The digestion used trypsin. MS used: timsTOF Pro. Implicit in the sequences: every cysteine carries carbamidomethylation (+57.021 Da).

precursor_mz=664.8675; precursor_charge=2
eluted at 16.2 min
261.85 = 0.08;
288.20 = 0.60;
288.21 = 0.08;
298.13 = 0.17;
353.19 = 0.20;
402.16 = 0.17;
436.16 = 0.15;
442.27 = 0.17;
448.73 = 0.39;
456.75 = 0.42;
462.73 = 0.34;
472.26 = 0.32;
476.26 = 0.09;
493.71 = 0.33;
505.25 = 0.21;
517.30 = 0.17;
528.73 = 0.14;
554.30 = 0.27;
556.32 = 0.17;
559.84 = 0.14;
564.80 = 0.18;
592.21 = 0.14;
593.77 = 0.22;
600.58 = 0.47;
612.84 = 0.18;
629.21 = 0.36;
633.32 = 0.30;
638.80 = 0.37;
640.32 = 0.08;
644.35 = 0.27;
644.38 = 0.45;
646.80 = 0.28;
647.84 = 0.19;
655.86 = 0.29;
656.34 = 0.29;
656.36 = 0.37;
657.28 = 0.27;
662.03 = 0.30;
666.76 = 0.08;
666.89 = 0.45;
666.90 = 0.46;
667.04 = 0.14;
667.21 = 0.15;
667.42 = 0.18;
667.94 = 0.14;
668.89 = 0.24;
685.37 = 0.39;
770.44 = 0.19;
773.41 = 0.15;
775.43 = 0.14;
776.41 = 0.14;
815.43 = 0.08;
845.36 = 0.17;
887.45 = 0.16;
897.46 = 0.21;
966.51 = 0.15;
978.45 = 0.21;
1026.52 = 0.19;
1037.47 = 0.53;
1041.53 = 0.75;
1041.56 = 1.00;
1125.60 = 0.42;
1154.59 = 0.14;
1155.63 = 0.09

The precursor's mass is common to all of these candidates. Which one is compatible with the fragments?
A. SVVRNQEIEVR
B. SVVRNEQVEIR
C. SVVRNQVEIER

B
Matched b and y ions: 5 for A, 10 for B and 6 for C.

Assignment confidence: near certain, 99%
Assigned peaks:
288.20	y2
442.27	b4
456.75	b8^2
556.32	b5
612.84	y10-NH3^2
644.38	y5
655.86	prec-H2O^2
656.36	prec-NH3^2
685.37	b6
773.41	y6
887.45	y7
1026.52	y8-NH3
1041.53	b9
1125.60	y9-NH3
1154.59	b10